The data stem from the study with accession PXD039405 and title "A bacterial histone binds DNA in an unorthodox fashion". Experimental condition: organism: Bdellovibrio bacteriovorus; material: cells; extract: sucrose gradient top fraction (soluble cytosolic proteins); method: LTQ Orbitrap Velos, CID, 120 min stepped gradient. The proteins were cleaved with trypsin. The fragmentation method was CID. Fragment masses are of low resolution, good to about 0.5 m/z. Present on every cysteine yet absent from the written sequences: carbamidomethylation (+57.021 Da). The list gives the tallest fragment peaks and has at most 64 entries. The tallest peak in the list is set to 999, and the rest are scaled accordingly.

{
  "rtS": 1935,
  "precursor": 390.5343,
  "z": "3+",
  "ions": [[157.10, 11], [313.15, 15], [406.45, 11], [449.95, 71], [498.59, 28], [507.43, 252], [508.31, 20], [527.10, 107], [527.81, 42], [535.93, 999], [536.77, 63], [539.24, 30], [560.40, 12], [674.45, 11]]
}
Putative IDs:
#1 VGDSHNGGISVK (99%)
Molecular formula: C48H80N16O18 | Precursor mass error: -2.2 ppm | Share of listed intensity explained: 88% | Source protein: YCE I like family protein (Bd2001, Q6MLK7) | Location: 40-51 | Precursor neutral mass: 1168.581 Da | Order not fixed by the main ion series: S4-H5, G7-K12
Fragment matches: 157.10 b2 | 449.95 y9++ | 507.43 y10++ | 527.10 y11-H2O++ | 535.93 y11++ | 560.40 y6 | 674.45 y7